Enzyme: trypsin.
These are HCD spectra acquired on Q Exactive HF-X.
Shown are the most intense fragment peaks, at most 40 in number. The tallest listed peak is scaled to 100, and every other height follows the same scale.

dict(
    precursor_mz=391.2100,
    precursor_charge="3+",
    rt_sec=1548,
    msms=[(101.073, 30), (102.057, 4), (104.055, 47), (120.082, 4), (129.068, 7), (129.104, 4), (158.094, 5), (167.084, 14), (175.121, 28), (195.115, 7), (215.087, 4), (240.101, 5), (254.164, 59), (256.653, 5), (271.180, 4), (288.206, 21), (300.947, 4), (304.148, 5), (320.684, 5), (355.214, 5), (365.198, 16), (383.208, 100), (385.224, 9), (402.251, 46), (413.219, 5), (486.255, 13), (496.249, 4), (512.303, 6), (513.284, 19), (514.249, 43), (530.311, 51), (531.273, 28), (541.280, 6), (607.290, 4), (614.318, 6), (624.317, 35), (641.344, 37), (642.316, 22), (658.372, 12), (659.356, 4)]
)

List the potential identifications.
RPEMQQNLR (0.99)

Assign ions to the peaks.
y1 = 175.121; y2 = 288.206; y3 = 402.251; y4 = 530.311; y5 = 658.372; b2 = 254.164; b3 = 383.208; b4 = 514.249; b5 = 642.316; y1-NH3 = 158.094; y2-NH3 = 271.180; y3-NH3 = 385.224; y4-H2O = 512.303; y4-NH3 = 513.284; y5-NH3 = 641.344; b3-H2O = 365.198; a3 = 355.214; a4 = 486.255; a5 = 614.318; imm(Q) = 101.073; imm(E) = 102.057; imm(M) = 104.055

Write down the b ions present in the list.
b2, b3, b4 and b5.